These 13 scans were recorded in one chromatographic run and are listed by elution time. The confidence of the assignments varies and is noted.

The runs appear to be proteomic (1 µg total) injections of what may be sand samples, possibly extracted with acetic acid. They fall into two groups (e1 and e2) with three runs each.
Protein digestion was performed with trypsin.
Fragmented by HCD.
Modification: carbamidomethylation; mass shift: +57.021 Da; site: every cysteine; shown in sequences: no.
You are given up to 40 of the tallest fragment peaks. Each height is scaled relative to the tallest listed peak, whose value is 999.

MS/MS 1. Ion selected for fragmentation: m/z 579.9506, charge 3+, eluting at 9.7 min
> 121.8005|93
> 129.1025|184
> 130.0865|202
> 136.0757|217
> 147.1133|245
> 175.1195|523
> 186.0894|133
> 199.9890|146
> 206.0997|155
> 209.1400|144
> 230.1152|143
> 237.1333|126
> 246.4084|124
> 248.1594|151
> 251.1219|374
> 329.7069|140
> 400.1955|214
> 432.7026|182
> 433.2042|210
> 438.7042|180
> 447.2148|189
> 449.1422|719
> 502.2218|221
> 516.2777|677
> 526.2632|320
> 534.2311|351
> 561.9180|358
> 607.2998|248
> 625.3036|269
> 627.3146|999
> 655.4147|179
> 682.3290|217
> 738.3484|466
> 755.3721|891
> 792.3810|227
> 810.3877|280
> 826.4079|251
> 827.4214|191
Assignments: 175.12: y1 | 526.26: y4 | 627.31: y5 | 755.37: y6 | 826.41: y7 | 400.20: b3 | 625.30: b5 | 682.33: b6 | 810.39: b7 | 738.35: y6-NH3 | 607.30: b5-H2O | 792.38: b7-H2O | 447.21: b8-H2O^2 | 186.09: int QG | 230.12: int QT | 136.08: immonium Y
Match: ENRPQGQTAQTSTYR as its M+1 isotope (secure, 99%)
Chemical formula: C70H113N25O27
Monoisotopic mass: 1735.8238 Da
Order not fixed by the main ion series: E1-R3, P4-Q5, S12-Y14

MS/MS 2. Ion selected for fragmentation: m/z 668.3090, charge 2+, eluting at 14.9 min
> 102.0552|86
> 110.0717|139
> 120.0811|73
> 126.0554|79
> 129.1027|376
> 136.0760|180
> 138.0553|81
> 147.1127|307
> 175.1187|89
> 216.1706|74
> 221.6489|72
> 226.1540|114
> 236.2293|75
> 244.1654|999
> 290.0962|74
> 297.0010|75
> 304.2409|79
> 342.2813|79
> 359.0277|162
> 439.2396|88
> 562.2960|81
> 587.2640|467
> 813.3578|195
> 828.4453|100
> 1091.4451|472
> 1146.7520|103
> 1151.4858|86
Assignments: 147.11: y1 | 244.17: y2 | 587.26: b5 | 813.36: b7 | 1091.45: b9 | 129.10: y1-H2O | 226.15: y2-H2O | 102.06: immonium E | 136.08: immonium Y
Match: RPMSDPEYDPK as its M+1 isotope (probable, 90%)
Chemical formula: C57H87N15O20S
Monoisotopic mass: 1333.5973 Da
Order not fixed by the main ion series: R1-D5, P6-E7, Y8-D9

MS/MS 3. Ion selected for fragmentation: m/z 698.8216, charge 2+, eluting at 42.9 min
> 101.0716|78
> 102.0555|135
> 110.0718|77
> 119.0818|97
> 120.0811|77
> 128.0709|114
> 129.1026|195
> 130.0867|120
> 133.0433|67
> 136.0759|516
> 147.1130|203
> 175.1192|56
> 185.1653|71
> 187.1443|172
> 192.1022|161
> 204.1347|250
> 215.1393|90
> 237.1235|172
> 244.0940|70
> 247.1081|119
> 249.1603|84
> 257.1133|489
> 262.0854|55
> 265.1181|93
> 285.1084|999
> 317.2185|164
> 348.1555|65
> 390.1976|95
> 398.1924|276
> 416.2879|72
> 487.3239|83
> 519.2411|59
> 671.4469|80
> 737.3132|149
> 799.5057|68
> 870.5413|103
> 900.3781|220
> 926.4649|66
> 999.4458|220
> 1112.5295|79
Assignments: 147.11: y1 | 390.20: y3 | 519.24: y4 | 737.31: y6 | 900.38: y7 | 999.45: y8 | 1112.53: y9 | 285.11: b2 | 398.19: b3 | 129.10: y1-H2O | 130.09: y1-NH3 | 128.07: a1 | 257.11: a2 | 244.09: int EN | 102.06: immonium E | 136.08: immonium Y
Match: (+26.02)-EEIVYSMENEK (probable, 90%)
Monoisotopic mass: 1395.6228 Da
Mass error: +4.2 ppm
Order not fixed by the main ion series: E1-E2, S6-M7, N9-E10

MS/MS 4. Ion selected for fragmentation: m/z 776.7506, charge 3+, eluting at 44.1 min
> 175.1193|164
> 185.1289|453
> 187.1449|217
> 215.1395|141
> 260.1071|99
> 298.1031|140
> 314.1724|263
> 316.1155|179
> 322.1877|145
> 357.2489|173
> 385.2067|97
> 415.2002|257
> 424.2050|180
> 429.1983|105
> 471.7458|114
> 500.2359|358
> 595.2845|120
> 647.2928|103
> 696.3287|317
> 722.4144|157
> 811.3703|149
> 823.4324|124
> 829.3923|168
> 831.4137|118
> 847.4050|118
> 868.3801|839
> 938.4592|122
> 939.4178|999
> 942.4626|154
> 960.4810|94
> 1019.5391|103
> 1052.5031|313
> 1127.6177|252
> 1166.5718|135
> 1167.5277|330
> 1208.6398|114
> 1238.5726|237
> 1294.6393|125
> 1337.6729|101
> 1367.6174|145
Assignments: 357.25: y3 | 322.19: y6^2 | 1127.62: y11 | 647.29: b6 | 847.41: b8 | 424.21: b8^2 | 960.48: b9 | 500.24: b5-H2O | 829.39: b8-H2O | 415.20: b8-H2O^2 | 942.46: b9-H2O | 471.75: b9-H2O^2
Match: VHGSHELSILQN(+0.98)GAQLQGTPIK (favoured, 65%)

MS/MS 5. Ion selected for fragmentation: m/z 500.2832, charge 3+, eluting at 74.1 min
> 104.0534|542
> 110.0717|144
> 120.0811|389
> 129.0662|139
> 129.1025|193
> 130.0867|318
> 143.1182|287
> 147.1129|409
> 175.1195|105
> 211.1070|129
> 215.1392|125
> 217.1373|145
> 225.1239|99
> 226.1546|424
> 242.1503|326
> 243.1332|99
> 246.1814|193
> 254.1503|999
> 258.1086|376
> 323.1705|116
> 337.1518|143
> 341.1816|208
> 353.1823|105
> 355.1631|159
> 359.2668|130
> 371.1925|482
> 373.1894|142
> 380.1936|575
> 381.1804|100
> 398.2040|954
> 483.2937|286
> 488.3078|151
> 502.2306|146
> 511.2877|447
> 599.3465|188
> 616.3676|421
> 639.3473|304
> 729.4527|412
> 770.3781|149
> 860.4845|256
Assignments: 147.11: y1 | 246.18: y2 | 359.27: y3 | 488.31: y4 | 616.37: y5 | 729.45: y6 | 860.48: y7 | 254.15: b2 | 341.18: b3 | 398.20: b4 | 511.29: b5 | 639.35: b6 | 129.10: y1-H2O | 130.09: y1-NH3 | 599.35: y5-NH3 | 323.17: b3-H2O | 380.19: b4-H2O | 381.18: b4-NH3 | 226.15: a2 | 483.29: a5 | 215.14: int EI-CO | 225.12: int EI-H2O | 242.15: int IQ | 243.13: int EI | 258.11: int QE | 353.18: int LQE-H2O | 371.19: int LQE | 373.19: int IQM | 502.23: int MLQE | 104.05: immonium M
Match: (+26.02)-VQSGIQMLQEIVK (probable, 90%)
Monoisotopic mass: 1497.8225 Da
Mass error: +3.5 ppm
Order not fixed by the main ion series: V1-Q2

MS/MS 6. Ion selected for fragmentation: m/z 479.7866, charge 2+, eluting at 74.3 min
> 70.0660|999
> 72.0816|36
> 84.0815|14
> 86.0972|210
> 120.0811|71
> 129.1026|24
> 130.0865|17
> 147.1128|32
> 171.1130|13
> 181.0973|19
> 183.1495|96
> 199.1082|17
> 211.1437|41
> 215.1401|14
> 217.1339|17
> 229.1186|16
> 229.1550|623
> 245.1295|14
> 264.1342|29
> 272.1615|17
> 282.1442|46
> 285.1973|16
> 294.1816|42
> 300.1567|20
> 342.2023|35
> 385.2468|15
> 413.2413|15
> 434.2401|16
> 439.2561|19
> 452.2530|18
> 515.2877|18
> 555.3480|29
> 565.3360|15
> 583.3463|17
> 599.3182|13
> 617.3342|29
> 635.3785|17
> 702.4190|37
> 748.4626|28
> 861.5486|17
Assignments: 229.16: y2 | 245.13: b2 | 617.33: b6 | 211.14: y2-H2O | 599.32: b6-H2O | 217.13: a2 | 171.11: int LG | 181.10: int PT-H2O | 199.11: int PT | 215.14: int TL | 272.16: int TLG | 282.14: int PTT-H2O | 300.16: int PTT | 385.25: int TLGL | 413.24: int PTTL | 583.35: int PTTLGL | 70.07: immonium P | 86.10: immonium L/I | 120.08: immonium F
Match: FPTTLGLPL (outside chance, 30%)

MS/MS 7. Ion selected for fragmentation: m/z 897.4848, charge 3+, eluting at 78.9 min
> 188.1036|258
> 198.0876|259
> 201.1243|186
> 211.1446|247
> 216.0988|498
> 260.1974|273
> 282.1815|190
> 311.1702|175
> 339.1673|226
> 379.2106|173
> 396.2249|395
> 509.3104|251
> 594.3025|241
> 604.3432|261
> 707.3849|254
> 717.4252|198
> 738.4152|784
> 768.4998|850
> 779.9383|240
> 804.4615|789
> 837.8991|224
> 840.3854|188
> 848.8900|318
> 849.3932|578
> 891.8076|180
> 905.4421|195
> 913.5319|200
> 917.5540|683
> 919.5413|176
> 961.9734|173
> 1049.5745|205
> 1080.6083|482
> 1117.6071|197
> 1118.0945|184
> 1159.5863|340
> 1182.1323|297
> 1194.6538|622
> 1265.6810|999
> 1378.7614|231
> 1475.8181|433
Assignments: 260.20: y2 | 768.50: y7 | 1117.61: y19^2 | 216.10: b2 | 594.30: b5 | 707.38: b6 | 919.54: b8 | 848.89: b14^2 | 905.44: b15^2 | 961.97: b16^2 | 1159.59: b20^2 | 198.09: b2-H2O | 311.17: b3-H2O | 840.39: b14-NH3^2 | 188.10: a2 | 891.81: prec-NH3^3 | 379.21: int IQH | 396.22: int PLGQ | 509.31: int PLGQI | 849.39: b14^2+i
Match: NTIQHILVHMENEDILPLGQILK with a sodium ion in place of a proton (+21.982 Da); the site is not settled (uncertain, 40%)

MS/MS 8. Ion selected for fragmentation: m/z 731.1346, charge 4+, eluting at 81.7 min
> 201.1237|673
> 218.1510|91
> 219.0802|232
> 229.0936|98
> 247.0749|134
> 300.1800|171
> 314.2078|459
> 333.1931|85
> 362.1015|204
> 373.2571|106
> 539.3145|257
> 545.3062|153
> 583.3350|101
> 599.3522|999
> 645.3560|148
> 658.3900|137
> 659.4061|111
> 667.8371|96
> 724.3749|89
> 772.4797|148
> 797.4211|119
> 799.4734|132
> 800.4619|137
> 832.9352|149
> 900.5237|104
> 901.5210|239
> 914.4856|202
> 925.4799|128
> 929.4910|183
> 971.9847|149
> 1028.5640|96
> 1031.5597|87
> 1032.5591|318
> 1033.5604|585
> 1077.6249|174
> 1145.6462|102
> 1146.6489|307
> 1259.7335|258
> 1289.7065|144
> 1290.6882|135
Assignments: 333.19: y2 | 583.34: y4 | 1077.62: y9 | 539.31: y9^2 | 1289.71: y11 | 645.36: y11^2 | 929.49: b7 | 1028.56: b8 | 925.48: b23^3
Match: KPIFWQEVFDNNIPDPNAVIHIWK as its M+1 isotope (uncertain, 50%); else KPIFWQEVFDNN(+0.98)IPDPNAVIHIWK (outside chance, 20%); else KPIFWQEVFDN(+0.98)NIPDPNAVIHIWK (outside chance, 20%)

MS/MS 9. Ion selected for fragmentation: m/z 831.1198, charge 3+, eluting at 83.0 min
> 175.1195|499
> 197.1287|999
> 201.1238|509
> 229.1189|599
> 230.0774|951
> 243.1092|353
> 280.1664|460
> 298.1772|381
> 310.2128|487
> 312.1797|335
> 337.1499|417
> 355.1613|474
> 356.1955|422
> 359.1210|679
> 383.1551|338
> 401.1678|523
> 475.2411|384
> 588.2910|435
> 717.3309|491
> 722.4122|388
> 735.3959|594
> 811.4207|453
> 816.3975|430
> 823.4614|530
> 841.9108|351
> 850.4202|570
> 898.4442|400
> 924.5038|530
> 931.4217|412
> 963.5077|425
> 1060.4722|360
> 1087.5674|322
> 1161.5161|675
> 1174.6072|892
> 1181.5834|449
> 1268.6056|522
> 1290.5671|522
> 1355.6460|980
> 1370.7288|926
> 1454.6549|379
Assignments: 722.41: y6 | 823.46: y7 | 924.50: y8 | 1087.57: y9 | 1174.61: y10 | 1370.73: y12 | 401.17: b4 | 811.42: b8 | 383.16: b4-H2O | 280.17: int LPS-H2O | 298.18: int LPS | 310.21: int VLP
Match: EDGVLPSIPVLPVSYTTGYEILK as its M+1 isotope (probable, 90%)
Chemical formula: C116H184N24O36
Monoisotopic mass: 2489.3305 Da
Order not fixed by the main ion series: E1-V4, L5-I8, P9-L11, P12-V13, G18-K23

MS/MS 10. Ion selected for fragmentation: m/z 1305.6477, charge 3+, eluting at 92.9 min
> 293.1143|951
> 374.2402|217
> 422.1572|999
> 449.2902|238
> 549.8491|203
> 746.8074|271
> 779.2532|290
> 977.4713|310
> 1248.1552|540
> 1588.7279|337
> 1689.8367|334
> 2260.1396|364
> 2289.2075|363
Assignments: 374.24: y3 | 1248.16: y21^2 | 1689.84: y30^2 | 293.11: b2 | 422.16: b3
Match: YEEIPVEATGDDVPQPISLFSDLSLHEWIEENIK as its M+2 isotope (uncertain, 60%)

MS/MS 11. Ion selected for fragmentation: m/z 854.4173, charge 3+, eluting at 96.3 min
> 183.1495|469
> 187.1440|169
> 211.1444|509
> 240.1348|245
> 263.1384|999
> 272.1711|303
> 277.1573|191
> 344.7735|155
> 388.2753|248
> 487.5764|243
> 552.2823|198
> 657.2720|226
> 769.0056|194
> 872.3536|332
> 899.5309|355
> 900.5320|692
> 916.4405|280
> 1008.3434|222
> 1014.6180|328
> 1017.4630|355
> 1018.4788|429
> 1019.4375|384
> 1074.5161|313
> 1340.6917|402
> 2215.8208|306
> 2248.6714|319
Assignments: 916.44: y7 | 1017.46: y8 | 1340.69: y11 | 657.27: b6 | 872.35: b8 | 1019.44: b9
Match: DPVNCASQFVTPLITWTSTYMK as its M+2 isotope (probable, 90%)
Chemical formula: C115H175N27O35S2
Monoisotopic mass: 2558.2185 Da
Order not fixed by the main ion series: D1-A6, S7-Q8, V10-T11, P12-I14, W16-K22

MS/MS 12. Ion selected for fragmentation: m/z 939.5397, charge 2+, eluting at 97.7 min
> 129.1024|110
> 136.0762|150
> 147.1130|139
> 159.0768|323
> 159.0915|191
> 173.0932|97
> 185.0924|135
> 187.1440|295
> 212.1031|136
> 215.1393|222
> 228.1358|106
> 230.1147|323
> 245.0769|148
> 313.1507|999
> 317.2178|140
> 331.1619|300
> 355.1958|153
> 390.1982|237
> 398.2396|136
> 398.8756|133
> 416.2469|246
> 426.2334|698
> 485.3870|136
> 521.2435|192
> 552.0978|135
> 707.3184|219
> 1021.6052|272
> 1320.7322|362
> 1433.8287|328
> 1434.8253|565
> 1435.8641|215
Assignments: 147.11: y1 | 317.22: y3 | 1021.61: y9 | 1320.73: y12 | 1433.83: y13 | 159.08: b2 | 230.11: b3 | 331.16: b4 | 129.10: y1-H2O | 212.10: b3-H2O | 313.15: b4-H2O | 426.23: b5-H2O | 173.09: int AT | 187.14: int TI-CO | 215.14: int TI | 136.08: immonium Y | 1434.83: y13+i
Match: TGATIIDAIDTLYLVGLK as its M+1 isotope (probable, 90%)
Chemical formula: C86H145N19O27
Monoisotopic mass: 1876.0557 Da
Order not fixed by the main ion series: T1-G2, D7-I9, D10-V15, G16-L17

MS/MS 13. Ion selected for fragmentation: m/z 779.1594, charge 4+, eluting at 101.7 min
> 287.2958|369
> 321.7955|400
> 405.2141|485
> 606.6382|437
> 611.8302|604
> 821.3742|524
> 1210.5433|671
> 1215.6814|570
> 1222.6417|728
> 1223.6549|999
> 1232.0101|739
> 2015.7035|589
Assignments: 1222.64: y10 | 611.83: y10^2 | 821.37: b8 | 1210.54: b11 | 1223.65: y10+i
Match: FDGILGM(+15.99)AYPEIAVLGVQPVFNTLFEQK as its M+1 isotope (uncertain, 60%)